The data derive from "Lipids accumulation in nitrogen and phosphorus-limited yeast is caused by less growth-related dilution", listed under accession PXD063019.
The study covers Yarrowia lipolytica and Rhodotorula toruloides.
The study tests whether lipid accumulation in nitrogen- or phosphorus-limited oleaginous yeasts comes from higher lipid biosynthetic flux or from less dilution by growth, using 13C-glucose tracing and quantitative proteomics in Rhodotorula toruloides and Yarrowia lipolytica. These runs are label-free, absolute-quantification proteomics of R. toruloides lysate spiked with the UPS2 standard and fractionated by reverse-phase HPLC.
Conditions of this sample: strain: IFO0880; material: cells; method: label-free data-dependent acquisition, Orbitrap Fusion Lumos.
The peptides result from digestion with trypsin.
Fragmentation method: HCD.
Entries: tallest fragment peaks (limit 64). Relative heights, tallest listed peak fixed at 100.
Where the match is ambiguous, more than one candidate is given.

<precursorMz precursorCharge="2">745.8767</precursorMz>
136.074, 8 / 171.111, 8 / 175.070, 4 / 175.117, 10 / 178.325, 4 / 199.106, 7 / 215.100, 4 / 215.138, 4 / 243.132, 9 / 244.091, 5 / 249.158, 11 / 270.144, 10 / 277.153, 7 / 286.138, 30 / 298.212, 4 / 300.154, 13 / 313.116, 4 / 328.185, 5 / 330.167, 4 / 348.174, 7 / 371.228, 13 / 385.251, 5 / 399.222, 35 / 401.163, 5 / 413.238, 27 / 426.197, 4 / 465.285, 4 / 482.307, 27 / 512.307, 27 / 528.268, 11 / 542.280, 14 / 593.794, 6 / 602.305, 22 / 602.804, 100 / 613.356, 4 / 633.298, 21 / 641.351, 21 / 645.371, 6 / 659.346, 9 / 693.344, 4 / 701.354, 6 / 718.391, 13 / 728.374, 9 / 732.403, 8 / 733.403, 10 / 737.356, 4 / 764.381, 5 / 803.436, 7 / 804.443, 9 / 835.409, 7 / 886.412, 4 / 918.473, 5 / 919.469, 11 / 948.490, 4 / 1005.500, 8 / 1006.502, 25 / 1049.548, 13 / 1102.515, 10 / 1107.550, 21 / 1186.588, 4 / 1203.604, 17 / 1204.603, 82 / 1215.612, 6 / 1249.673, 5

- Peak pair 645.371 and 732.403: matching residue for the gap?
  The separation is 87.032, consistent with serine (S) at residue mass 87.032.

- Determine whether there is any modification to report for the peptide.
  None to report.

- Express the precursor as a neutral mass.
  Subtract 1.00728 from the m/z and multiply the result by 2: 1489.739 Da.

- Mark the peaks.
  175.117 y1+ +R, 385.251 y3+ +PI, 482.307 y4+ +P, 645.371 y5+ +Y, 732.403 y6+ +S, 803.436 y7+ +A, 918.473 y8+ +D, 1005.500 y9+ +S, 1203.604 y11+ +PT, 602.305 y11++, 175.070 b2+ +SS, 465.285 y4-NH3+, 1186.588 y11-NH3+, 593.794 y11-NH3++, 693.344 y13-H2O++, 270.144 b3-H2O+, 737.356 prec-NH3++, 136.074 imm. Y

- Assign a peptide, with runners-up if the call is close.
  SSIPTSDASYPPIR - 0.99

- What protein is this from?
  glucan 1,3-beta-glucosidase (FGENESH: predicted gene_4.41, A0A0K3C9I2, Rhodotorula toruloides), residues 19 to 32; it is shared, with other genes numbering 2.

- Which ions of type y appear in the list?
  y1, y3, y4, y5, y6, y7, y8, y9 and y11.

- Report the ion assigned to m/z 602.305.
  That peak, m/z 602.305, is y11++: the last 11 residues (PTSDASYPPIR), charge 2+.